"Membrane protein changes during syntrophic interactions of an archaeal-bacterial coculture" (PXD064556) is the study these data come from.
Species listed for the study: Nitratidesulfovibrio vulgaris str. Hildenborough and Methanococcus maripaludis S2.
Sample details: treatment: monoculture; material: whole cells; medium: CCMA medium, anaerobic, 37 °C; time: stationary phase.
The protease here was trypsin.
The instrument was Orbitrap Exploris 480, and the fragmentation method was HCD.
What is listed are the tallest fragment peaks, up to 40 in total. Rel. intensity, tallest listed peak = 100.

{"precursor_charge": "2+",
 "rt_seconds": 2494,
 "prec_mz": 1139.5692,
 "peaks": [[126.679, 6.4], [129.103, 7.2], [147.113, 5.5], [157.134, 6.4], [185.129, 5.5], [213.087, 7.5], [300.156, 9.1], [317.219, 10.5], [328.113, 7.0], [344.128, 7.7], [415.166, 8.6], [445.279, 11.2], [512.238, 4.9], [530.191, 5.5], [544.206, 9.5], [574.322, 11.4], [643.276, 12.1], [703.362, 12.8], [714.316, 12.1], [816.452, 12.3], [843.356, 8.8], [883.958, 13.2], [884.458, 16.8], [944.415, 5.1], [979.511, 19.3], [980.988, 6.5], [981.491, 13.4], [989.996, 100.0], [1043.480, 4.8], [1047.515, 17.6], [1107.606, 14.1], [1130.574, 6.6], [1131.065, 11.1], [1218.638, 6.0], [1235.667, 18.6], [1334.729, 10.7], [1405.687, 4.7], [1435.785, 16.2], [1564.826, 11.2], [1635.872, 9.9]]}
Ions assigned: 147.11 -> y1 +K, 317.22 -> y3 +GI, 445.28 -> y4 +Q, 574.32 -> y5 +E, 703.36 -> y6 +E, 816.45 -> y7 +L, 979.51 -> y8 +Y, 1107.61 -> y9 +K, 1235.67 -> y10 +Q, 1334.73 -> y11 +V, 1435.79 -> y12 +T, 1564.83 -> y13 +E, 1635.87 -> y14 +A, 883.96 -> y15++ +M, 990.00 -> y17++ +PD, 1047.52 -> y18++ +D, 185.13 -> b2 +AL, 300.16 -> b3 +D, 512.24 -> b5 +PD, 643.28 -> b6 +M, 714.32 -> b7 +A, 843.36 -> b8 +E, 944.42 -> b9 +T, 1043.48 -> b10 +V, 129.10 -> y1-H2O, 1218.64 -> y10-NH3, 980.99 -> y17-H2O++, 981.49 -> y17-NH3++, 157.13 -> a2, 1130.57 -> p-H2O++, 1131.07 -> p-NH3++, 213.09 -> internal-DP, 328.11 -> internal-DPD, 344.13 -> internal-PDM, 415.17 -> internal-PDMA, 544.21 -> internal-PDMAE, 884.46 -> y15++ iso1
Suggested sequence: ALDPDMAETVQKYLEEQGIK, secure
Modifications: none
Molecular formula: C99H160N24O35S
Monoisotopic mass: 2277.1199 Da
Cleavages seen: 16 of 19
Taxon: Methanococcus maripaludis